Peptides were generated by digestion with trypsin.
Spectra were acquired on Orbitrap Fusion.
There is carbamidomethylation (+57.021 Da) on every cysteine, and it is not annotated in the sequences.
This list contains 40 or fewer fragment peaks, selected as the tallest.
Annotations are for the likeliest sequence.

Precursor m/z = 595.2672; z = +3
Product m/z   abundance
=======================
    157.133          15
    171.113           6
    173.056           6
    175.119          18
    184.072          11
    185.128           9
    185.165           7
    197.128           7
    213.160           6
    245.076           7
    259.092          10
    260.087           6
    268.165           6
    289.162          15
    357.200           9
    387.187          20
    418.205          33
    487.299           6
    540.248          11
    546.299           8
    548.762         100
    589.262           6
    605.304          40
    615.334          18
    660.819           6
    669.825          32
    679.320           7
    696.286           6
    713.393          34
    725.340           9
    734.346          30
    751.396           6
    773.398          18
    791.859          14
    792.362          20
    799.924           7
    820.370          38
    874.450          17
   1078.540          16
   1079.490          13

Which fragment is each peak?
- 175.119: y1
- 289.162: y3
- 418.205: y4
- 548.762: y9²⁺
- 605.304: y10²⁺
- 669.825: y11²⁺
- 734.346: y12²⁺
- 791.859: y13²⁺
- 820.370: y14²⁺
- 1079.490: y9-NH3
- 540.248: y9-NH3²⁺
- 660.819: y11-H2O²⁺
- 725.340: y12-H2O²⁺
- 184.072: b3-H2O
- 589.262: parent-H2O³⁺
- 173.056: internal GD
- 245.076: internal DE
- 259.092: internal EE
- 260.087: internal SGD
- 679.320: internal PFRYD
- 792.362: y13²⁺+i

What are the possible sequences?
GSGDEEIPFRYDEGGR [0.99]

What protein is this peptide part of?
UvrABC system protein A (uvrA, Q5LRB1, Ruegeria pomeroyi), residues 374 to 389.

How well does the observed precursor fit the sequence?
m/z (calc) = 595.2676; error = -0.6 ppm.